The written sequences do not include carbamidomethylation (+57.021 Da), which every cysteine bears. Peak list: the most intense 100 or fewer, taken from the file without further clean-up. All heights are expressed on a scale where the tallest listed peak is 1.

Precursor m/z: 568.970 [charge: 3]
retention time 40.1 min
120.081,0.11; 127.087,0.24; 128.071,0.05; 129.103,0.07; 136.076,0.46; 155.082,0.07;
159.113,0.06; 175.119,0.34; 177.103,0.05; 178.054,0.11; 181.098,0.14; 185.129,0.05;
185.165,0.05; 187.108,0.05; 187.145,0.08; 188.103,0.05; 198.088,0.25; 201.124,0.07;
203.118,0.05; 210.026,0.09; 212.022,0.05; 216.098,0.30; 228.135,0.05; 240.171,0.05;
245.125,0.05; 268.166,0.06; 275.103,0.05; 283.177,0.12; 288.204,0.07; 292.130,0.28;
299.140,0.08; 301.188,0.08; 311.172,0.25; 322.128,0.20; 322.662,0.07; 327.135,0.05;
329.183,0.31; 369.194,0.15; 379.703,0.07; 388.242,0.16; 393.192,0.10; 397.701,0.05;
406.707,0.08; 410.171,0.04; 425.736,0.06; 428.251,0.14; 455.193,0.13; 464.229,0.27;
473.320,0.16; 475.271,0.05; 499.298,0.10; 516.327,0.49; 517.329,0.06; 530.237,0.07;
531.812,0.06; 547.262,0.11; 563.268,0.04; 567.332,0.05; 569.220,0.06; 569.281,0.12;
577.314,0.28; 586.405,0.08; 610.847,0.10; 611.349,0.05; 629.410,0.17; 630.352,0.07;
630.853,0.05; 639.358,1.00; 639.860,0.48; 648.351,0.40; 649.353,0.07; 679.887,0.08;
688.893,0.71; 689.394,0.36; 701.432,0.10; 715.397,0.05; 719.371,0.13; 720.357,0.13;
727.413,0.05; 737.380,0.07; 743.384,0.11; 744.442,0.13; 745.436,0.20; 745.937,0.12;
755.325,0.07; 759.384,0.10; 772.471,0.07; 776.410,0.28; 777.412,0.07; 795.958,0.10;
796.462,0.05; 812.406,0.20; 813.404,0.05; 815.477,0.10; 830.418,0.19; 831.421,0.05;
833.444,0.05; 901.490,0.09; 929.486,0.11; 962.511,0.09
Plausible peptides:
* QDRFPVSVQALAMSR (very high)
Theoretical neutral mass: 1703.8777 Da; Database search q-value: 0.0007; Source protein: Photosynthesis system II assembly factor Ycf48/Hcf136-like domain-containing protein (NITINOP_2796, A0A0S4KX13); Protein positions: 49-63; Organism: Candidatus Nitrospira; Measured neutral mass: 1703.888 Da
Annotated peaks: 120.081 Imm-F | 175.119 y1 | 216.098 a2 | 245.125 y2-17 | 322.662 b5^2 | 379.703 y7-18^2 | 393.192 y3 | 406.707 b7-18^2 | 464.229 y4 | 530.237 b4-17 | 547.262 b4 | 577.314 y5 | 648.351 y6 | 649.353 y6 iso1 | 743.384 b6 | 759.384 y7-17 | 776.410 y7 | 777.412 y7 iso1 | 812.406 b7-18 | 813.404 b7-18 iso1 | 830.418 b7 | 831.421 b7 iso1 | 901.490 a8 | 929.486 b8 | 962.511 y9

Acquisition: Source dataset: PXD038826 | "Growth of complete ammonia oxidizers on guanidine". The sample analysed here came from Candidatus Nitrospira inopinata. The digesting enzyme was trypsin. Fragment spectra were generated by HCD and measured on Q Exactive HF.